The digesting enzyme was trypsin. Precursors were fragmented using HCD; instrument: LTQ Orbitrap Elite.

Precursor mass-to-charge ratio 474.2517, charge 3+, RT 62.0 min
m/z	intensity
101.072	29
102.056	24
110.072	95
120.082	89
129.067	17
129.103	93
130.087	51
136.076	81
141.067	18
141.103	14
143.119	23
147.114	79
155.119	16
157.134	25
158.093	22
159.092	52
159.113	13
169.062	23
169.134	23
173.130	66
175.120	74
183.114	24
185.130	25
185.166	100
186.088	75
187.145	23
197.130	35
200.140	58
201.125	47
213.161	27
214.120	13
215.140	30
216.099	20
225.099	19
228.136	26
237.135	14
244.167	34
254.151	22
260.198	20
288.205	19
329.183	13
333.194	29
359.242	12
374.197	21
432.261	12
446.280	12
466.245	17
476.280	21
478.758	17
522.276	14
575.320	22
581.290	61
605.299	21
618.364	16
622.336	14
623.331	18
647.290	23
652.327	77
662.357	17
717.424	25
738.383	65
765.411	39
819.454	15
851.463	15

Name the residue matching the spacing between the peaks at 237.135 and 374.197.
The gap equals 137.062 and corresponds to histidine (H), which has a residue mass of 137.059.

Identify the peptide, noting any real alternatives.
VHHSEGITNLWK [firm]

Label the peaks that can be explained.
110.072 = Imm-H, 129.103 = y1-18, 147.114 = y1, 652.327 = y11-18(2+), 159.092 = Imm-W, 130.087 = y1-17, 333.194 = y2, 102.056 = Imm-E, 647.290 = b6, 374.197 = b3, 237.135 = b2, 329.183 = int(ITN), 446.280 = y3